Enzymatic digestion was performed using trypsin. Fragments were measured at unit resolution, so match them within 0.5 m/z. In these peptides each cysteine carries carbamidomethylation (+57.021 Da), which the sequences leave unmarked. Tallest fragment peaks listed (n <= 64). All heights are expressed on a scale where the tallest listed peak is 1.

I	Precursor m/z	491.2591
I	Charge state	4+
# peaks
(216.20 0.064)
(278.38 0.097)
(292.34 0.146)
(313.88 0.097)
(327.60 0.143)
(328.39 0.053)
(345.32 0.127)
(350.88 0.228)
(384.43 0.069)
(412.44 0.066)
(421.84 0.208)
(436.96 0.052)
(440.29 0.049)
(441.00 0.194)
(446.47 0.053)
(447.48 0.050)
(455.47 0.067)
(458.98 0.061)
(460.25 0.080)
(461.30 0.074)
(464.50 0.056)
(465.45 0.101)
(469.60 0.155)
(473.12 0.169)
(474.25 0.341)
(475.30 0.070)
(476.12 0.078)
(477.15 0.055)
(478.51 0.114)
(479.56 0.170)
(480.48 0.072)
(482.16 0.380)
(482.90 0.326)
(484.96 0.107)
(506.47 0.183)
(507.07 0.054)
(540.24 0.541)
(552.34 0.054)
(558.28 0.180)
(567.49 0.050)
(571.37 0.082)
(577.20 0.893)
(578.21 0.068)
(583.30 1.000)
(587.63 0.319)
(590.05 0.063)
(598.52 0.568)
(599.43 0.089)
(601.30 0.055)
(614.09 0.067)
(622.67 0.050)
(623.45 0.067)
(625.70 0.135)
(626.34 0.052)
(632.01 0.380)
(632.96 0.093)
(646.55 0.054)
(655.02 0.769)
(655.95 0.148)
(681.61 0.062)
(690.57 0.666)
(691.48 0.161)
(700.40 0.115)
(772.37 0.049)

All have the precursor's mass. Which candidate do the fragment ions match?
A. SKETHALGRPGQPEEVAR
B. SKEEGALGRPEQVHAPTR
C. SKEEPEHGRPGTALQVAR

Selected: A, SKETHALGRPGQPEEVAR. Matches (b and y ions) = 22 for A, 13 for B and 14 for C.

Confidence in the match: 0.99
Ions assigned: 216.20 -> b2, 292.34 -> b5++, 345.32 -> y3 or b3, 350.88 -> y6++, 421.84 -> b12+++, 474.25 -> y4, 475.30 -> y4 iso1, 506.47 -> y14+++, 540.24 -> y15+++ or b15+++, 583.30 -> b5, 598.52 -> y11++, 632.01 -> b12++, 655.02 -> y12++, 690.57 -> y13++, 700.40 -> y6